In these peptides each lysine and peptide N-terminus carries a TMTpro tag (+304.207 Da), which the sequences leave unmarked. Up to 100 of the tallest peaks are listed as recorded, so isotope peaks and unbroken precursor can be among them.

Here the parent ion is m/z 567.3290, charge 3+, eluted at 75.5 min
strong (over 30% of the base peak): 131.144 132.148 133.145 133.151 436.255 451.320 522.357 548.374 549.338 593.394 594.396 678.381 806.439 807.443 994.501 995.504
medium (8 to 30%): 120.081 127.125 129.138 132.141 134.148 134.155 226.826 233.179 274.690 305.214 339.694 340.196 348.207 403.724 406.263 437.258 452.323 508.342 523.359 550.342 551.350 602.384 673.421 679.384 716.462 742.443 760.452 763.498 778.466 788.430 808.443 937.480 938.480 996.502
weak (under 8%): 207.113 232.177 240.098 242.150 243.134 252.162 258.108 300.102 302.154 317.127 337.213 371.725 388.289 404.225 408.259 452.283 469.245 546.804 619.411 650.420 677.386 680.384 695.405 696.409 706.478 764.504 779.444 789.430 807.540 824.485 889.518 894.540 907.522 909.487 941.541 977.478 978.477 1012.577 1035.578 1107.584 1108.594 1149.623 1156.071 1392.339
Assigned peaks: 451.320 y1, 522.357 y2, 593.394 y3, 706.478 y4, 763.498 y5, 894.540 y6, 436.255 b1, 549.338 b2, 678.381 b3, 806.439 b4, 937.480 b5, 994.501 b6, 1107.584 b7, 788.430 b4-H2O, 977.478 b6-NH3, 408.259 a1, 909.487 a5, 240.098 internal-EQ-H2O, 242.150 internal-GIA, 243.134 internal-LE, 258.108 internal-EQ, 302.154 internal-MGI, 317.127 internal-QMG, 305.214 tag ion, 127.125 tag reporter, 129.138 tag reporter, 131.144 tag reporter, 132.141 tag reporter, 132.148 tag reporter, 133.145 tag reporter, 133.151 tag reporter, 134.148 tag reporter, 134.155 tag reporter, 437.258 b1 13C, 452.323 y1 13C, 523.359 y2 13C, 550.342 b2 13C, 594.396 y3 13C, 679.384 b3 13C, 680.384 b3 13C2, 764.504 y5 13C, 789.430 b4-H2O 13C, 807.443 b4 13C, 808.443 b4 13C2, 938.480 b5 13C, 978.477 b6-NH3 13C, 995.504 b6 13C, 996.502 b6 13C2, 1108.594 b7 13C
Possible peptides:
* MLEQMGIAAK, confident
Monoisotopic mass: 1698.9658 Da; Precursor error: -0.4 ppm; Bond coverage: 9 of 9; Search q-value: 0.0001; Precursor neutral mass: 1698.965 Da; Order taken from the database: none
Probable second peptide in the scan: TPVASFQGGFASVPAPK, charge 4, m/z 568.08; its peaks: 548.374 y2, 602.384 b3, 619.411 y3, 673.421 b4, 716.462 y4, 760.452 b5, 907.522 b6, 1035.578 b7, 1149.623 b9

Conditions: Digestion of the proteins employed trypsin. MS used: Orbitrap Fusion Lumos.